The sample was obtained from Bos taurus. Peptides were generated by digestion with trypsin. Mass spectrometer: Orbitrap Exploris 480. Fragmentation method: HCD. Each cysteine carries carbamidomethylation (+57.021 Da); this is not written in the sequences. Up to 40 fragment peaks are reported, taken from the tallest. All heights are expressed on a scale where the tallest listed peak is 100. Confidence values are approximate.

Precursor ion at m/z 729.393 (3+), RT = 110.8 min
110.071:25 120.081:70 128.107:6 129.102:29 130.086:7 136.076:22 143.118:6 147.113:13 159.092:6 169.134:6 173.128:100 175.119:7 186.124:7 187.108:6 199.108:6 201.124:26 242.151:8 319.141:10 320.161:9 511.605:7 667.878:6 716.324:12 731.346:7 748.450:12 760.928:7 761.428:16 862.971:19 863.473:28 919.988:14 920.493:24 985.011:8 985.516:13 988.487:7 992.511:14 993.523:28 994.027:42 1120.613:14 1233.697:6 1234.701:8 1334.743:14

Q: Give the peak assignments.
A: {"120.081": "immonium F", "129.102": "y1-H2O", "130.086": "y1-NH3", "147.113": "y1", "173.128": "a2", "187.108": "int SV", "201.124": "b2", "242.151": "int GLA", "319.141": "int FNG", "667.878": "y12^2", "748.450": "y7", "760.928": "y14^2", "862.971": "y16^2", "863.473": "y8", "919.988": "y17^2", "920.493": "y17^2 13C", "985.011": "b18^2", "985.516": "b18^2 13C", "992.511": "y9", "993.523": "y18^2", "994.027": "y18^2 13C", "1120.613": "y10", "1233.697": "y11", "1234.701": "y11 13C", "1334.743": "y12"}

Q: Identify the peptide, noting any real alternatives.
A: {"SIFNGFSVTLKEDGFRGLAK": 0.99}

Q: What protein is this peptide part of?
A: Solute carrier family 25 member 3 (SLC25A3, P12234), residues 102 to 121.

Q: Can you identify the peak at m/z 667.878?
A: m/z 667.878, ion y12^2, the last 12 residues (TLKEDGFRGLAK), charge 2+.